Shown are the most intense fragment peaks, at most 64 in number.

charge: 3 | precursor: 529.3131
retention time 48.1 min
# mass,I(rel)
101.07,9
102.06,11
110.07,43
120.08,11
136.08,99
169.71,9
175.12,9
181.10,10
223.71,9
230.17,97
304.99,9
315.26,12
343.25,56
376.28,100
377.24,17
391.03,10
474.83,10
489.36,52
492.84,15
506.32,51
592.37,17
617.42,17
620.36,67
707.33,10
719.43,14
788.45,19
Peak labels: 376.28 (y1 +K[TMT6plex]) | 489.36 (y2 +L) | 617.42 (y3 +Q) | 343.25 (b1 +[TMT6plex]-L) | 506.32 (b2 +Y) | 620.36 (b3 +N) | 719.43 (b4 +V) | 788.45 (b5-H2O) | 315.26 (a1) | 592.37 (a3) | 101.07 (Q immonium) | 136.08 (Y immonium) | 230.17 (intact tag)
ID: [TMT6plex]-LYNVSYQLK[TMT6plex]
Match confidence: 99%
Other contenders: -
Error: -6.7 ppm | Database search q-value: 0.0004 | Protein: Filamin-A isoform X1 (flna, A0A8M3AYA1) | Protein positions: 2519-2527 | Protein's organism: Danio rerio | Measured neutral mass: 1584.917 Da

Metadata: The sample was taken from Danio rerio. Sample conditions: material: testis; time: 21 days exposure. The proteins underwent trypsin digestion. Run on Q Exactive.